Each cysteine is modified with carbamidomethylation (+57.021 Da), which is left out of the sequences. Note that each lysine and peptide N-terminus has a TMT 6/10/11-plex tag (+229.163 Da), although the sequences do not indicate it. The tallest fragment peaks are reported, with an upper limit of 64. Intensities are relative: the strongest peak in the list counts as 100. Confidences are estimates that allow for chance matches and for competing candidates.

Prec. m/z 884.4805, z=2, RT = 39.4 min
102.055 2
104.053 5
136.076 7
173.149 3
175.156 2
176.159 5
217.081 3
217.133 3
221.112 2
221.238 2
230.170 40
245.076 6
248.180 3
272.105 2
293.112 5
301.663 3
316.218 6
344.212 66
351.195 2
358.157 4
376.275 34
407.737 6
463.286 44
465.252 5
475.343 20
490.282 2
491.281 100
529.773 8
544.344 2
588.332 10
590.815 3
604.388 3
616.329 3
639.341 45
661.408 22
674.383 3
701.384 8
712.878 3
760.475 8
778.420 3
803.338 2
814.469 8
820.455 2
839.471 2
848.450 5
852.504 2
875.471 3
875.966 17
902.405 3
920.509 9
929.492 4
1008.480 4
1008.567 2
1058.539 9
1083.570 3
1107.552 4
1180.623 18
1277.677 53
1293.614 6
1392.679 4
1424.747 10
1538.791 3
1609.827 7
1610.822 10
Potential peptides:
  NFPPYCVGEVK - 0.99
Monoisotopic mass: 1766.9431 Da; Explained intensity: 79%; Bonds covered: 10 of 10; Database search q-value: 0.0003; Protein's organism: Oceanidesulfovibrio marinus; Neutral mass: 1766.946 Da; Peptide ends: one end was not made by the enzyme
Ions assigned: 376.275 [y1], 475.343 [y2], 604.388 [y3], 661.408 [y4], 760.475 [y5], 920.509 [y6], 1083.570 [y7], 1180.623 [y8], 590.815 [y8++], 1277.677 [y9], 639.341 [y9++], 1424.747 [y10], 712.878 [y10++], 344.212 [b1], 491.281 [b2], 588.332 [b3], 848.450 [b5], 1008.480 [b6], 1107.552 [b7], 1293.614 [b9], 1392.679 [b10], 316.218 [a1], 463.286 [a2], 820.455 [a5], 875.471 [p-H2O++], 875.966 [p-NH3++], 102.055 [Imm-E], 136.076 [Imm-Y], 230.170 [tag ion]

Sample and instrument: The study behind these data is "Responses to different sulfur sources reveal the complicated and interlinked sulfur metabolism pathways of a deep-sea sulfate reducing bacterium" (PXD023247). The sample comes from Oceanidesulfovibrio marinus. Conditions of this sample: run type: fraction series; strain: CS1; material: cells. Proteins were subjected to digestion with trypsin. The mass spectrometer used was Q Exactive Plus, with HCD as the fragmentation method.